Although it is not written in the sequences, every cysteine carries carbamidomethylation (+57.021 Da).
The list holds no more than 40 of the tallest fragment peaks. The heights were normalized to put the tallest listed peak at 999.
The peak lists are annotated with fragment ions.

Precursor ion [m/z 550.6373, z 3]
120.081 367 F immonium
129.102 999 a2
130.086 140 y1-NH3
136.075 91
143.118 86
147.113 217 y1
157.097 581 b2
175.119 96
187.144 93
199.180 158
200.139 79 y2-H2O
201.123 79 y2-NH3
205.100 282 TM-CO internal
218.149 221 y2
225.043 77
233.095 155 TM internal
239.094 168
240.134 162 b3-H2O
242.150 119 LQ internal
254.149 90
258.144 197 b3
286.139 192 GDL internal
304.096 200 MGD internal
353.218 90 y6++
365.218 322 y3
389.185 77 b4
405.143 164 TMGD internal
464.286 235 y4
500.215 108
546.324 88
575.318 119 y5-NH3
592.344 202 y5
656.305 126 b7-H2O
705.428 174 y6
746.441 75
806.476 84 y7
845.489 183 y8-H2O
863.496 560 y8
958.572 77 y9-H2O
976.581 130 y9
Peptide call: GVTMGDLIGTLQVFAK
Chance of being right: 0.99
Modified residues: none
Molecular formula: C74H124N18O22S
Error: +2.6 ppm
Matched intensity: 85%
Cleavages seen: 12 of 15
Protein match: Phenylalanine--tRNA ligase alpha subunit (pheS, L7VMV5)
Position in protein: 219-234
Taxon: Thermoclostridium stercorarium
Measured neutral mass: 1648.890 Da
Residues the ladder does not order: G1-V2, G5-L7

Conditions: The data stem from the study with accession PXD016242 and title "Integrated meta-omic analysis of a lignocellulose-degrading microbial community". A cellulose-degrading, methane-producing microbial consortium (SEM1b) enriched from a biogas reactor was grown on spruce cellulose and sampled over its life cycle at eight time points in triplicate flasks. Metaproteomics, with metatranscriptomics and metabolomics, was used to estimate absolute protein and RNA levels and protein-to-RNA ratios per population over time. The sample: organism: SEM1b microbial consortium (Ruminiclostridium thermocellum, Coprothermobacter proteolyticus, Methanothermobacter thermautotrophicus and others); material: cells from culture; medium: spruce cellulose medium; time: 18 h. Digest: trypsin. Spectra were recorded on Q Exactive using HCD fragmentation.